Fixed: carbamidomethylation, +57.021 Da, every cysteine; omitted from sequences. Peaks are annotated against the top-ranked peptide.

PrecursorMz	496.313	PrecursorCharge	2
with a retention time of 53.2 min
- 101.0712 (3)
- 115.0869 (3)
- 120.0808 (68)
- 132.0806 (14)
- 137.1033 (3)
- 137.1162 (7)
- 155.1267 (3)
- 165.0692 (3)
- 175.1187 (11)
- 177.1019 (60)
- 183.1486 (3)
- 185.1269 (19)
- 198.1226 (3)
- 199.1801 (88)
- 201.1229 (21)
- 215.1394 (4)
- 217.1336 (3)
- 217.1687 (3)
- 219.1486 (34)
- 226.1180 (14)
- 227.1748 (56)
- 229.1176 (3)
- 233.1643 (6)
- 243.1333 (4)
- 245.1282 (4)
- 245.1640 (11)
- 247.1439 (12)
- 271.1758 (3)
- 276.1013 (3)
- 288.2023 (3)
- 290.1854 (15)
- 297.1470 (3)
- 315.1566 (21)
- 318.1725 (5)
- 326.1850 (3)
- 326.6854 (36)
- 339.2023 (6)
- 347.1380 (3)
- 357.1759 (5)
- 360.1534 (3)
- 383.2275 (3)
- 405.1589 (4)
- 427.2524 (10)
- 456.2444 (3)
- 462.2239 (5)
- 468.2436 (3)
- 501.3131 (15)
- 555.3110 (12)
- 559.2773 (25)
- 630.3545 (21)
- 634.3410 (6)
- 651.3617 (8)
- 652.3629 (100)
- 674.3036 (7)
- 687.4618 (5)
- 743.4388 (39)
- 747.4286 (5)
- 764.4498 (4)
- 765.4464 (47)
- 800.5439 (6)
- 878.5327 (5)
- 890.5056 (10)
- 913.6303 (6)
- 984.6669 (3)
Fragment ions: 101.0712 immonium Q | 185.1269 y1 | 198.1226 internal PQ-28 | 199.1801 a2 | 215.1394 internal LE-28 | 226.1180 internal PQ | 227.1748 b2 | 243.1333 internal LE | 318.1725 y5-17(2+) | 326.6854 y5(2+) | 339.2023 internal LPQ | 383.2275 y6(2+) | 427.2524 y3 | 468.2436 internal PQLE | 555.3110 y4 | 652.3629 y5 | 765.4464 y6 | 878.5327 y7
Match: LILPQLER(+10.01)
Conf.: 99%
Runners-up: -
Share of listed intensity explained: 45%; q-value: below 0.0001; Protein's organism: Homo sapiens; Order taken from the database: L6-E7

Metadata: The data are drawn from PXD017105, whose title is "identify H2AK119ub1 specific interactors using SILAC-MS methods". Sample species: Homo sapiens. The sample was digested using trypsin. Precursors were fragmented using HCD; instrument: Q Exactive.